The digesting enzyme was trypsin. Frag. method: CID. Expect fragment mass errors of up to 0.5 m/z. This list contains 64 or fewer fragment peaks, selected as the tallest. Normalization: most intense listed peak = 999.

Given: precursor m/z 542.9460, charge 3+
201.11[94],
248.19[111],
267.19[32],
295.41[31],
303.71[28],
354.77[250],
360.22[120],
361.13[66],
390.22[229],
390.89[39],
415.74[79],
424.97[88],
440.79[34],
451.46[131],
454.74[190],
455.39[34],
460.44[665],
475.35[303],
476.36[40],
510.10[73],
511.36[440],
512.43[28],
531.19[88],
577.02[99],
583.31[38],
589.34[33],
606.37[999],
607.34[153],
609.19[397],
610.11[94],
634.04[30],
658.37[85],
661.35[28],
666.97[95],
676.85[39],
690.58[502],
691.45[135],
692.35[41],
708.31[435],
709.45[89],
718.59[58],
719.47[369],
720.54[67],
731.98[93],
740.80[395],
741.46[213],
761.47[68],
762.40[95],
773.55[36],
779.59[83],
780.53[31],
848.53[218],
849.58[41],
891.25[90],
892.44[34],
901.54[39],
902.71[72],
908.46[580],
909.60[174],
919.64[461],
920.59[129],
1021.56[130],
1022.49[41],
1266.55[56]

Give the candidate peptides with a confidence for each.
FFENAVAELMNLTK
Chance of being right: 0.99

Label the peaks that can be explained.
248.19 y2+; 267.19 a2+; 303.71 y5++; 354.77 b6++; 360.22 y6++; 390.22 b7++; 415.74 y7-H2O++; 424.97 y7++; 451.46 y8-H2O++; 454.74 b8++; 460.44 y8++; 475.35 y4+; 476.36 y4+ isotope; 510.10 y9++; 511.36 b9++; 577.02 b10++; 589.34 y5-NH3+; 606.37 y5+; 607.34 y5+ isotope; 609.19 b5+; 610.11 b5+ isotope; 634.04 b11++; 666.97 y12++; 690.58 b12++; 708.31 b6+; 709.45 b6+ isotope; 719.47 y6+; 720.54 y6+ isotope; 740.80 b13++ or y13++; 761.47 b7-H2O+; 762.40 b7-NH3+; 848.53 y7+; 849.58 y7+ isotope; 901.54 y8-H2O+; 908.46 b8+; 909.60 b8+ isotope; 919.64 y8+; 920.59 y8+ isotope; 1021.56 b9+; 1022.49 b9+ isotope; 1266.55 b11+